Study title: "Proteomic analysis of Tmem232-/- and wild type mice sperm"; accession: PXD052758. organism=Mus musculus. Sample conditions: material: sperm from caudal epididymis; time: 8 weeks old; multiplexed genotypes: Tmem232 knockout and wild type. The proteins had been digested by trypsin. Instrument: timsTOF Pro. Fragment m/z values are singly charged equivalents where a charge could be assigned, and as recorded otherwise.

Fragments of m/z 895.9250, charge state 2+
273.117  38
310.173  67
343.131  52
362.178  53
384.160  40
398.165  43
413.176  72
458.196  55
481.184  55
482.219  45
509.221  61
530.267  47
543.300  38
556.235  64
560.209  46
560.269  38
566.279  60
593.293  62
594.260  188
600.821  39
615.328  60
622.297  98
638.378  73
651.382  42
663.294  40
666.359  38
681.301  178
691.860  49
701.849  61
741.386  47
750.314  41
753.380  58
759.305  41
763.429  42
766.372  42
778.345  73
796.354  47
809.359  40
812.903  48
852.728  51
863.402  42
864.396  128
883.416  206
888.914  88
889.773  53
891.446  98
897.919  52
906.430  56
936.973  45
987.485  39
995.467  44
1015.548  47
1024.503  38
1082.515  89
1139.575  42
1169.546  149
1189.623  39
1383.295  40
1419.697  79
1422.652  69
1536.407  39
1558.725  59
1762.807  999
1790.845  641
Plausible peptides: {"M(ox)LE(-h2o)HLSSLPTQMDYK": "85%", "something else": "15%"}
Elemental formula: C78H123N19O25S2; Calculated mass: 1789.8379 Da; Precursor mass error: -1.4 ppm; Cleavages seen: 7 of 14; Organism: Mus musculus; Observed mass: 1789.835 Da
Ions assigned: precursor at 1790.845 | y10 at 1169.546 | y7-H2O at 864.396 | b8-H2O at 891.446 | b5 at 622.297 | y9 at 1082.515 | y12 at 1419.697 | b7-H2O at 778.345 | y2 at 310.173 | y4 at 556.235 | y12-NH3++ at 701.849 | b4 at 509.221 | b7 at 796.354 | y8 at 995.467